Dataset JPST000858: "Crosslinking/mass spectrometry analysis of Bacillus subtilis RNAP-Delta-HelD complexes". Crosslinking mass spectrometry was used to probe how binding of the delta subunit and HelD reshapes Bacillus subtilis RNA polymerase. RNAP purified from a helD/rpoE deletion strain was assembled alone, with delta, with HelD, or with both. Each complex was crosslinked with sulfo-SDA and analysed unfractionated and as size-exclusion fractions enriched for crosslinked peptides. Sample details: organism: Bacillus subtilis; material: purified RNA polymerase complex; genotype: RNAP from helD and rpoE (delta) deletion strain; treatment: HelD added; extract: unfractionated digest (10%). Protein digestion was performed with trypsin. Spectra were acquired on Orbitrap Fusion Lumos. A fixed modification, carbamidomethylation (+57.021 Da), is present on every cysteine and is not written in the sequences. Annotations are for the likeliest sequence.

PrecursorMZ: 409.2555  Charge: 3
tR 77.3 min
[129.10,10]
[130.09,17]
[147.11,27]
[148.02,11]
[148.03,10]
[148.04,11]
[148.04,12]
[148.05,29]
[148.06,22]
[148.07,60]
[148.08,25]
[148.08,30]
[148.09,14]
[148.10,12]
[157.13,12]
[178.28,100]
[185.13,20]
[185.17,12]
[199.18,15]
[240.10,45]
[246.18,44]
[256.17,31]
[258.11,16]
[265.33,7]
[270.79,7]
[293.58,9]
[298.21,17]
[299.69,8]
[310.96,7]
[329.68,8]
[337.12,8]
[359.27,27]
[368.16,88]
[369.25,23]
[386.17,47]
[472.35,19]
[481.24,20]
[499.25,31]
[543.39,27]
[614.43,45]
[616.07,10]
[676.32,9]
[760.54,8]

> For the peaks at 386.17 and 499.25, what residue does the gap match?
The spacing comes out at 113.08. That corresponds to leucine or isoleucine (L/I), residue mass 113.08.

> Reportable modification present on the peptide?
No, nothing to report.

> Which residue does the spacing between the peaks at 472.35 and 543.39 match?
The separation is 71.04, consistent with alanine (A) at residue mass 71.04.

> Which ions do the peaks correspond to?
[(147.11, "y1"), (246.18, "y2"), (359.27, "y3"), (472.35, "y4"), (543.39, "y5"), (614.43, "y6"), (258.11, "b2"), (386.17, "b3"), (499.25, "b4"), (129.10, "y1-H2O"), (130.09, "y1-NH3"), (240.10, "b2-H2O"), (368.16, "b3-H2O"), (481.24, "b4-H2O"), (157.13, "int. LA-CO"), (185.13, "int. LA"), (256.17, "int. LAA"), (298.21, "int. LLA"), (369.25, "int. LLAA")]

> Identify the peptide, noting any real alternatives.
- EQQLLAAIIVK, 99%

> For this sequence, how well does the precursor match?
Error in ppm: +0.4 (calculated m/z 409.2553).

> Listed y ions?
y1, y2, y3, y4, y5 and y6.